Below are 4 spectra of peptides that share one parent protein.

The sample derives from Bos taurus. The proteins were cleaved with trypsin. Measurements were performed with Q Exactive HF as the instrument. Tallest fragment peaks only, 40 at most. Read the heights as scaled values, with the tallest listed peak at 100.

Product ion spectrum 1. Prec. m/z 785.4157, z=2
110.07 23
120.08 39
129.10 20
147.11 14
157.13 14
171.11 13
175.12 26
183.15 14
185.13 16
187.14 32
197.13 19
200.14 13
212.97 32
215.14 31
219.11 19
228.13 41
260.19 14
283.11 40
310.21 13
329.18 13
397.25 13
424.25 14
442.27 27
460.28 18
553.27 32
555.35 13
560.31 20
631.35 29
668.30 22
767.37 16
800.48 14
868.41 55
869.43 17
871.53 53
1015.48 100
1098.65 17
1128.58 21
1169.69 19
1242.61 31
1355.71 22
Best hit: ITLNLFTVDQSYR - 0.99
Peak labels: 1015.48 (y8) | 868.41 (y7) | 228.13 (LN internal) | 120.08 (imm F) | 187.14 (a2) | 553.27 (y4) | 1242.61 (y10) | 215.14 (b2) | 442.27 (b4) | 175.12 (y1) | 1355.71 (y11) | 668.30 (y5) | 1128.58 (y9) | 197.13 (b2-18) | 767.37 (y6) | 424.25 (b4-18) | 310.21 (b3-18) | 200.14 (LN-28 internal) | 555.35 (b5) | 329.18 (TLN internal)
Looks chimeric with: LASQANIAQVLAELK, 2+, precursor 784.95. Ions: 147.11 (y1) | 185.13 (b2) | 460.28 (y4) | 871.53 (y8) | 1098.65 (y10) | 1169.69 (y11)

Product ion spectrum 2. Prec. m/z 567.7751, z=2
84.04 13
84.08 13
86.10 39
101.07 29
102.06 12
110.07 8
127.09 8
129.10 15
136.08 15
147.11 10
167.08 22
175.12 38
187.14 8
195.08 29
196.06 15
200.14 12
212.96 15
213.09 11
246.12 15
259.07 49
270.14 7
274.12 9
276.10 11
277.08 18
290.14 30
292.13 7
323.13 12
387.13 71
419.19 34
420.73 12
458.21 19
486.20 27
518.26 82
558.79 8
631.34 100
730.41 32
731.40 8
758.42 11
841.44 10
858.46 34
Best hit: EM[+15.9949]QVIVEDR - 0.99
Peak labels: 631.34 (y5) | 518.26 (y4) | 387.13 (b3-18) | 259.07 (b2-18) | 86.10 (imm L/I) | 175.12 (y1) | 858.46 (y7) | 419.19 (y3) | 730.41 (y6) | 290.14 (y2) | 101.07 (imm Q) | 486.20 (b4-18) | 277.08 (b2) | 84.04 (imm E-18) | 102.06 (a1) | 420.73 (y7-18^2) | 276.10 (M[+15.9949]Q internal) | 213.09 (b2-64) | 841.44 (y7-17)

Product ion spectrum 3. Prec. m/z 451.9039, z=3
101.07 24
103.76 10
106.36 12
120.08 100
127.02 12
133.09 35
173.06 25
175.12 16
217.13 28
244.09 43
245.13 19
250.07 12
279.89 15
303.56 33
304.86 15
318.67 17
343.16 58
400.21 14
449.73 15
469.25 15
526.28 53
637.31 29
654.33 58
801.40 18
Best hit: DGAVIPFQGFFR - 0.99
Peak labels: 120.08 (imm F) | 654.33 (y5) | 343.16 (b4) | 526.28 (y4) | 244.09 (b3) | 637.31 (y5-17) | 217.13 (PF-28 internal) | 173.06 (b2) | 101.07 (imm Q) | 245.13 (PF internal) | 801.40 (y6) | 175.12 (y1) | 449.73 (y7^2)

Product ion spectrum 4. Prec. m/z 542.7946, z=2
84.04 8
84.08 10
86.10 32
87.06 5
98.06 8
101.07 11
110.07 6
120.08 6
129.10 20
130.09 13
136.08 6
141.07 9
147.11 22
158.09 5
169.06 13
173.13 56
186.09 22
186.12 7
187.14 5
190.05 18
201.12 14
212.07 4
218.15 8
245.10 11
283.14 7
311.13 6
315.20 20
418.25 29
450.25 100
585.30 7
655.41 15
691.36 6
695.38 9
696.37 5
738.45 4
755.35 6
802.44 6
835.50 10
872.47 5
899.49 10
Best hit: ANPM[+15.9949]LNLPAK - 0.99
Peak labels: 450.25 (y8^2) | 86.10 (imm L/I) | 418.25 (y8-64^2) | 147.11 (y1) | 186.09 (b2) | 315.20 (y3) | 129.10 (y1-18) | 655.41 (y6) | 201.12 (y2-17) | 169.06 (b2-17) | 130.09 (y1-17) | 245.10 (PM[+15.9949] internal) | 899.49 (y8) | 835.50 (y8-64) | 84.08 (imm K-17) | 218.15 (y2) | 283.14 (b3) | 585.30 (PM[+15.9949]LNL internal) | 802.44 (y7) | 87.06 (imm N) | 158.09 (a2) | 738.45 (y7-64)

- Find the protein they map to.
  Cadherin related family member 2 (CDHR2, A0ABI0NJ88).

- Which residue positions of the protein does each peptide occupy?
  EMQVIVEDR (188-196), DGAVIPFQGFFR (1057-1068), ITLNLFTVDQSYR (1116-1128), ANPMLNLPAK (1299-1308).

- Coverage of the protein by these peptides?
  That is 44 of 1388 residues, so 3%.